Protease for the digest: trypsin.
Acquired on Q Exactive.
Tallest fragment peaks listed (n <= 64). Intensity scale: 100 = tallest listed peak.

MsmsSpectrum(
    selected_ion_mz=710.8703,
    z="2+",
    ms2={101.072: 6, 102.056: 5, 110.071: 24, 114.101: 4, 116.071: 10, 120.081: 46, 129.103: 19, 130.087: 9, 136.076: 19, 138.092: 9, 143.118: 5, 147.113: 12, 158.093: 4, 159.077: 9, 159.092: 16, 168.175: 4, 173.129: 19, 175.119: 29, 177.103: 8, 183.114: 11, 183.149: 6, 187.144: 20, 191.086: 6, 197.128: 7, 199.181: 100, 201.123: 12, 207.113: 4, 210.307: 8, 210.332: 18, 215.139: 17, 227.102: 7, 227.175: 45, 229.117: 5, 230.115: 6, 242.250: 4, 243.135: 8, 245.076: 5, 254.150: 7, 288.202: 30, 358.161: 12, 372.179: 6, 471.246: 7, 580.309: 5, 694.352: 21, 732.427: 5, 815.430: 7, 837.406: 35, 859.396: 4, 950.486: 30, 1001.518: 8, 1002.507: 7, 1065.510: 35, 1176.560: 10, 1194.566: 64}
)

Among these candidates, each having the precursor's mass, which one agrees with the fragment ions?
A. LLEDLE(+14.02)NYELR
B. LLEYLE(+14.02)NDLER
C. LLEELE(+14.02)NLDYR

A
For the b and y ions, the match counts are 10 for A, 4 for B and 4 for C.

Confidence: probable
What each peak is:
  199.181 a2
  1194.566 y9
  227.175 b2
  837.406 y6
  1065.510 y8
  288.202 y2
  950.486 y7
  175.119 y1
  694.352 y5
  136.076 immonium Y
  215.139 int(LE-CO)
  358.161 int(LED)
  201.123 int(DL-CO)
  1176.560 y9-H2O
  243.135 int(LE)
  471.246 b4
  372.179 int(DLE(+14.02))
  245.076 int(ED)
  229.117 int(DL)
  102.056 immonium E
  580.309 y4
  158.093 y1-NH3